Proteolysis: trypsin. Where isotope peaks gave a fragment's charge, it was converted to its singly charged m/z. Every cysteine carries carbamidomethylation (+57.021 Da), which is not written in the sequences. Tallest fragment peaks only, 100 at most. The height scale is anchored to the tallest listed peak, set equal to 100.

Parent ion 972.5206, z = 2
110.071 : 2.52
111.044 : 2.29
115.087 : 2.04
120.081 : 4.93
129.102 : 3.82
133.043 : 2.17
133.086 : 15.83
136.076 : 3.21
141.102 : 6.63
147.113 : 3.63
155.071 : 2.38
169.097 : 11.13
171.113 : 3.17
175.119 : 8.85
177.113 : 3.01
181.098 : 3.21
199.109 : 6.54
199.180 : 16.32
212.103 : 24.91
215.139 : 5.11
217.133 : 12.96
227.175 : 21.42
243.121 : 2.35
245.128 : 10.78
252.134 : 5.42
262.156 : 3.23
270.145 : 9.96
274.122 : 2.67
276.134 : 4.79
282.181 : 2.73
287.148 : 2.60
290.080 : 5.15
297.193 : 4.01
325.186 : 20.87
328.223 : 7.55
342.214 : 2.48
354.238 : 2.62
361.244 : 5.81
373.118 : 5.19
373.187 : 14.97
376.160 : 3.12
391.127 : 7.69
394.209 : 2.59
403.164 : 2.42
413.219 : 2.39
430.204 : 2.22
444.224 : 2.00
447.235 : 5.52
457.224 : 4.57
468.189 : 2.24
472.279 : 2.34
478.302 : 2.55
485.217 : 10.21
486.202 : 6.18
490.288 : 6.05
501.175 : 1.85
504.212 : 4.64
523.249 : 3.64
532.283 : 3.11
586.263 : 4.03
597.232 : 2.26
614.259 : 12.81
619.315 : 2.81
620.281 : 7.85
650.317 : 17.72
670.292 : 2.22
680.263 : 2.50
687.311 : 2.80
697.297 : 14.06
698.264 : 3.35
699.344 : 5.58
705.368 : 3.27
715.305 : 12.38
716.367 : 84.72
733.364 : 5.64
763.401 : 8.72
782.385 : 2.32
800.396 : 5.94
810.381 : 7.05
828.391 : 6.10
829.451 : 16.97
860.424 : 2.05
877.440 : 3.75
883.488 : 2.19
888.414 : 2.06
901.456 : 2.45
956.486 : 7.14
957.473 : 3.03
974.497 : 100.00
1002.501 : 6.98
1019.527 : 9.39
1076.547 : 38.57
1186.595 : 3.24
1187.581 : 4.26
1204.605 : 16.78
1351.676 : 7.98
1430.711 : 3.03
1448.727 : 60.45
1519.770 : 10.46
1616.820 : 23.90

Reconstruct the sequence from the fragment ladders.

Precursor neutral mass is 1943.027 Da (m/z 972.5206, charge state 2+).

We read the y series from the C-terminus, starting from water plus a proton (19.018):
y1 175.119: +156.101 = R
y? 532.283: +357.164 = an open gap
y? 619.315: +87.032 = S
y? 716.367: +97.052 = P
y? 829.451: +113.084 = L/I
y? 1019.527: +190.076 = W(+3.99)
y? 1076.547: +57.020 = G
y? 1204.605: +128.058 = Q
y? 1351.676: +147.071 = F
y? 1448.727: +97.051 = P
y? 1519.770: +71.043 = A
y? 1616.820: +97.050 = P
Spacing between the final y ion and MH+: 327.21 = an open gap

b ions, from the N-terminus, starting at a proton (1.007):
b2 227.175: +226.168 = perhaps L/I + L/I
b3 328.223: +101.048 = T

That gives [gap 226.168]TPAPFQGW(kyn)LPS[gap 357.164]R; these steps do not settle the rest. L stands for leucine or isoleucine, which have the same mass.

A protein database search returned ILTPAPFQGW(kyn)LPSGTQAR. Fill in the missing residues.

The gap of 226.168 is IL, calculated 226.168.
The gap of 357.164 is GTQA, calculated 357.165.
The whole peptide comes to 1943.026 Da, against 1943.027 measured.

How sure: fairly high
Interpreted peaks: immonium F 120.081; int PA-CO 141.102; int PA 169.097; int TP-CO 171.113; y1 175.119; int TP-H2O 181.098; int TP 199.109; a2 199.180; int LT 215.139; int PF-CO 217.133; b2 227.175; int PF 245.128; int TPA-H2O 252.134; int TPA 270.145; int FQ 276.134; b3 328.223; int PFQ 373.187; int QGW(kyn) 376.160; int PAPF 413.219; int APFQ 444.224; b5-H2O 478.302; y5 532.283; y6 619.315; int PFQGW(kyn) 620.281; y7-NH3 699.344; y7 716.367; int PFQGW(kyn)L 733.364; y15-NH3²⁺ 800.396; y8 829.451; y9-NH3 1002.501; y9 1019.527; y10 1076.547; y11-H2O 1186.595; y11-NH3 1187.581; y11 1204.605; y12 1351.676; y13-H2O 1430.711; y13 1448.727; y14 1519.770; y15 1616.820